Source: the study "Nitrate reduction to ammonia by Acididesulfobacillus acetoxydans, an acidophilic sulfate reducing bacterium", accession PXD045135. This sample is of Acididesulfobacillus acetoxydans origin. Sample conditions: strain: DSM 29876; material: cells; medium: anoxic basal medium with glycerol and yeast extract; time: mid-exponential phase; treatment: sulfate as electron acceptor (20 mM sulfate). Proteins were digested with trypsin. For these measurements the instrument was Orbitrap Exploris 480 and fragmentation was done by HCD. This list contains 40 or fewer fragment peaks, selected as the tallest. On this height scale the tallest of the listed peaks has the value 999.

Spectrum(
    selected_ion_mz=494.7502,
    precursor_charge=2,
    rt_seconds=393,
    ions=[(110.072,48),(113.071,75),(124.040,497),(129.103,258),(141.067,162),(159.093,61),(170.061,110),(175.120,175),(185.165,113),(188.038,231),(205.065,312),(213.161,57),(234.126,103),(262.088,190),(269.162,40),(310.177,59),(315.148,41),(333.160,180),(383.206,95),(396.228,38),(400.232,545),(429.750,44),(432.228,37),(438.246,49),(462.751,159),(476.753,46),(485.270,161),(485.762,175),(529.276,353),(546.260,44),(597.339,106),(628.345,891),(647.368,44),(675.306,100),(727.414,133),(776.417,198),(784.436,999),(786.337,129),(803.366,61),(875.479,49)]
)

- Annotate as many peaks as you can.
  141.067 b2-CH4SO+, 175.120 y1+, 205.065 b2+, 262.088 b3+, 383.206 y3-NH3+, 396.228 b5-CH4SO+, 400.232 y3+, 462.751 precursor-CH4SO++, 529.276 y4+, 628.345 y5+, 727.414 y6+, 784.436 y7+

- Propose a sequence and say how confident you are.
  * GM(+15.99)GVVEPQR (0.99)

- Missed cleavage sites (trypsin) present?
  None.

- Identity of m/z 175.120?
  The m/z 175.120 peak is y1+, meaning the last residue (R), charge 1+.

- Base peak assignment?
  m/z 784.436 is assigned as y7+, that is, the last 7 residues (GVVEPQR), charge 1+.